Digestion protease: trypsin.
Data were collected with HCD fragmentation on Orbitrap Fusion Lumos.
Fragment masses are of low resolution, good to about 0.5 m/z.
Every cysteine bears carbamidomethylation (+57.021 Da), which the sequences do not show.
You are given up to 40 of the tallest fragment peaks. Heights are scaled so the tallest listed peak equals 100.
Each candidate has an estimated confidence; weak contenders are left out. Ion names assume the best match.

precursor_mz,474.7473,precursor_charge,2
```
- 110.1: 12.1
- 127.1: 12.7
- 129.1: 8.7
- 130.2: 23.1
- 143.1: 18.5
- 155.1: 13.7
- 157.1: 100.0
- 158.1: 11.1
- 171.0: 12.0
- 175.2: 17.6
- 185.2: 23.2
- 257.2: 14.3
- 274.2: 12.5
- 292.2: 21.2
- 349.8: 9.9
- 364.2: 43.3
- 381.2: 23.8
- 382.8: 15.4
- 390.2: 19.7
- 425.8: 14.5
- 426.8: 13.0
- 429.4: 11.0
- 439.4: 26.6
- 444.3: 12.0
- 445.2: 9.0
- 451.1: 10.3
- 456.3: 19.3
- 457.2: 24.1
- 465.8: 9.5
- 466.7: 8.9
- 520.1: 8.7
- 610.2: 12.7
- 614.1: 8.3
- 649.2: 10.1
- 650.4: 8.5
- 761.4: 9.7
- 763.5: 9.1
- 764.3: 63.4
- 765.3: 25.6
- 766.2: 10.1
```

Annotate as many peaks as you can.
155.1,y1 +K[+8.0142]
292.2,y2 +H
520.1,y4 +EV
649.2,y5 +E
764.3,y6 +D
382.8,y6++
439.4,y7++ +L
185.2,b2 +AL
274.2,y2-H2O
157.1,a2
465.8,precursor-H2O++
110.1,immonium H
765.3,y6 isotope

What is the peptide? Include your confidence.
ALDEEVHK[+8.0142] (firm)

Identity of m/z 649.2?
The peak at m/z 649.2 belongs to y5, i.e. the last 5 residues (EEVHK), charge 1+.

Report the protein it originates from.
Glutamine--fructose-6-phosphate aminotransferase [isomerizing] 1 (GFPT1, A0A8D0SAU1), residues 68 to 75 (other genes whose proteins hold it: 1).

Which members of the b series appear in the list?
b2.

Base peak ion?
The annotation at m/z 157.1 is a2, which stands for the first 2 residues (AL), charge 1+, minus CO.